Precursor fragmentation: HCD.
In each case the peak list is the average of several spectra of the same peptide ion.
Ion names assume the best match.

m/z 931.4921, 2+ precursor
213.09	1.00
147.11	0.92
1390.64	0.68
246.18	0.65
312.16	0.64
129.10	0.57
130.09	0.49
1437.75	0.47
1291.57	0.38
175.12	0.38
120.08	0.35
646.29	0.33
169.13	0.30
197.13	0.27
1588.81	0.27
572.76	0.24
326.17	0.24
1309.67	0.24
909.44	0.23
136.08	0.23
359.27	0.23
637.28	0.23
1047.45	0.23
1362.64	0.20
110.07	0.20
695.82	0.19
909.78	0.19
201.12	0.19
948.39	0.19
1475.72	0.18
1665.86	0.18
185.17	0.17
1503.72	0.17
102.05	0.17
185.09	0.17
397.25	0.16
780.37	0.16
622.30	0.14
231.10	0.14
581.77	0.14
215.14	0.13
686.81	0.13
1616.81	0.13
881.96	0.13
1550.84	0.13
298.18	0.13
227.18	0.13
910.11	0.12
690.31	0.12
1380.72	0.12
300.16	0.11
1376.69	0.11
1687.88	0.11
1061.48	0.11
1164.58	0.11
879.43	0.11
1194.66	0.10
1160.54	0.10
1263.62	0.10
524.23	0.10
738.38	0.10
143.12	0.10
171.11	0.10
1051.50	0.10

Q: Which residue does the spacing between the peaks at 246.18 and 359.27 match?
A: A difference of 113.09 is observed; it matches leucine or isoleucine (L/I), residue mass 113.08.

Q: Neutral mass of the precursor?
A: 1860.970 Da, the result of (m/z minus 1.00728) times 2.

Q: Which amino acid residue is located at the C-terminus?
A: Lysine (K).

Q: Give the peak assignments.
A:
y1 +K 147.11
y2 +V 246.18
y3 +L 359.27
y10 1194.66
y12 +AD 1380.72
y13 +G 1437.75
y14 +I 1550.84
y15 +D 1665.86
y16++ +P 881.96
b2 +VP 197.13
b3 +D 312.16
b10 1047.45
b11 +I 1160.54
b13 +TE 1390.64
b14 +I 1503.72
b15 +L 1616.81
y1-H2O 129.10
y1-NH3 130.09
a2 169.13
a13 1362.64
a14 1475.72
a15 1588.81
IG-CO internal 143.12
IG internal 171.11
PD-CO internal 185.09
PD internal 213.09
IT internal 215.14
IL internal 227.18
TE internal 231.10
PDI internal 326.17
imm E 102.05

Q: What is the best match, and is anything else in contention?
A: VPDIGADEVEITEILVK plus a sodium ion in place of a proton (+21.982 Da), site not determined
P(correct): 99%

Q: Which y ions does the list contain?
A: y1, y2, y3, y10, y12, y13, y14, y15 and y16.